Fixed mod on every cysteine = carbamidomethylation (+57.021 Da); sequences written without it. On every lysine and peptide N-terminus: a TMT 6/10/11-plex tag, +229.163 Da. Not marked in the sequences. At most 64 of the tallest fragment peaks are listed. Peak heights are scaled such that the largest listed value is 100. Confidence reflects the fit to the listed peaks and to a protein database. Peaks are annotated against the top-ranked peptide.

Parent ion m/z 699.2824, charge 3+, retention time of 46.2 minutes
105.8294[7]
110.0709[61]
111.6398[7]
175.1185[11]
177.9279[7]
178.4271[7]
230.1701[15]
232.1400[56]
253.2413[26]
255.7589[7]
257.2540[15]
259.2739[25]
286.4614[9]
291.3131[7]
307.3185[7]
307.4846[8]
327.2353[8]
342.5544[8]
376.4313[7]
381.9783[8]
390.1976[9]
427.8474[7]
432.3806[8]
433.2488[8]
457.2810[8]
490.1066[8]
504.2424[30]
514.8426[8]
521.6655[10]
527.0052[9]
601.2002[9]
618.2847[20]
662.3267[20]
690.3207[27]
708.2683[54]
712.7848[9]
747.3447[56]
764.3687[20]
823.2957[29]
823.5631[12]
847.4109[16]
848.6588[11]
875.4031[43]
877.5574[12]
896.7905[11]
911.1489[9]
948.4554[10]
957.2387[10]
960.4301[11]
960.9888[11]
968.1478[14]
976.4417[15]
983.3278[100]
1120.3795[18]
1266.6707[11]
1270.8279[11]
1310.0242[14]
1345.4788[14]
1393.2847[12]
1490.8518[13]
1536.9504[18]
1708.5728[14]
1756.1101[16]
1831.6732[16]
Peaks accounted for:
175.12,y(1)
232.14,y(2)
708.27,y(7)
823.30,y(8)
983.33,y(9)
1120.38,y(10)
390.20,b(1)
504.24,b(3)
690.32,b(4)
747.34,b(5)
875.40,b(6)
976.44,b(7)
662.33,a(4)
847.41,a(6)
948.46,a(7)
110.07,immonium H
230.17,cleaved tag
Candidate: CGGWGQTHCDSCGGDGR (near certain, 99%)
Calculated mass: 2094.8257 Da | Matched intensity: 52% | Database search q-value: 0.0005 | Neutral mass: 2094.825 Da | Order taken from the database: S11-D15

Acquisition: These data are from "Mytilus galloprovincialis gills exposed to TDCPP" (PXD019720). Taxonomy: Mytilus galloprovincialis. Sample details: run type: fraction series; material: gills; mixed conditions: control, solvent control (acetone) and TDCPP 10 µg/L at 7 and 28 days; extract: high pH reversed-phase peptide fraction; fraction: fraction 5. The digest was prepared with trypsin. Instrument for these spectra: LTQ Orbitrap Elite.